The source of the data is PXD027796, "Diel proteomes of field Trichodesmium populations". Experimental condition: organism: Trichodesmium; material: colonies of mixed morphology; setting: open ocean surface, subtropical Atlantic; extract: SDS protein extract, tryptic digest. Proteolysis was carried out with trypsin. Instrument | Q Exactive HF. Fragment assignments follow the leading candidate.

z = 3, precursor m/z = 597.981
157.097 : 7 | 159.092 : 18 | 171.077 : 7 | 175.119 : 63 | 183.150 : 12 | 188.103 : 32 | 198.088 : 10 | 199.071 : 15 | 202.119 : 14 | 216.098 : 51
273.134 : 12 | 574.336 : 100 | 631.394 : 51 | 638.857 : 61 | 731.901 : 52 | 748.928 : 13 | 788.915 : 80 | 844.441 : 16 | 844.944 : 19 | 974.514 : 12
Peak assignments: 175.119: y1 +R, 631.394: y5, 574.336: y10 2+, 638.857: y11 2+ +E, 731.901: y12 2+ +W, 788.915: y13 2+ +N, 216.098: b2 +NT, 198.088: b2-H2O, 199.071: b2-NH3, 188.103: a2, 159.092: imm(W)
Assignment: NTNWEGGFRVPFLVR (0.90)
Modified residues: none | Calculated monoisotopic mass: 1790.9216 Da | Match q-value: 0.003 | Neutral mass: 1790.921 Da | Order not shown by the fragments: N1-T2, G6-V10, P11-V14